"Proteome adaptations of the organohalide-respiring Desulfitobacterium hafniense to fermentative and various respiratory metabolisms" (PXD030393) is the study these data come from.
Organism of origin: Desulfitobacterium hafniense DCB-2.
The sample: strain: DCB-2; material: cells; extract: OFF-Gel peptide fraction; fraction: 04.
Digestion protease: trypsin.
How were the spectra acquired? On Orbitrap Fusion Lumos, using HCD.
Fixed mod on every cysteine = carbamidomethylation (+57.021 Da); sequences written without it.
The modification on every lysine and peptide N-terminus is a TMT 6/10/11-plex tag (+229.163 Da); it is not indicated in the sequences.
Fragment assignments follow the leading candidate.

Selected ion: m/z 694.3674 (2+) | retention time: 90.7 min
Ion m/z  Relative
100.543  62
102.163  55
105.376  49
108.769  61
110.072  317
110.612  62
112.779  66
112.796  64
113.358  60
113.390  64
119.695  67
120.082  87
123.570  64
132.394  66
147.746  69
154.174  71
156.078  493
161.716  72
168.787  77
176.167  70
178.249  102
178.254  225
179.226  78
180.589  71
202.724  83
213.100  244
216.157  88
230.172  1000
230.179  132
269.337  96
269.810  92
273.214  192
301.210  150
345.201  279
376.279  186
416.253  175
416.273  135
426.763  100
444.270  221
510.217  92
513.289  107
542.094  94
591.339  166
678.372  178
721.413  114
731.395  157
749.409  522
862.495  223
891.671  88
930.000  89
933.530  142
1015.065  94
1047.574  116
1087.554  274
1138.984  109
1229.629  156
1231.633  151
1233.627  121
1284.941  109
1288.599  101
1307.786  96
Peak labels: y_1 = 156.078, y_2 = 213.100, b_1 = 345.201, b_2 = 444.270, b_3 = 591.339, b_4 = 678.372, b_5 = 749.409, b_6 = 862.495, b_7 = 933.530, b_8 = 1047.574, b_5-H2O = 731.395, a_2 = 416.273, a_5 = 721.413, H immonium = 110.072, F immonium = 120.082, whole tag = 230.172
Sequences that fit:
1. DVFSALANQGH, probability 0.99
Error: +7.8 ppm; Explained intensity: 49%; Bonds covered: 10 of 10; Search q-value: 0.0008; Protein: Anaerobic ribonucleoside-triphosphate reductase (Dhaf_0351, B8G1P5); Protein positions: 274-284; Measured neutral mass: 1386.720 Da; Peptide ends: one end was not made by the enzyme; Order not fixed by the main ion series: none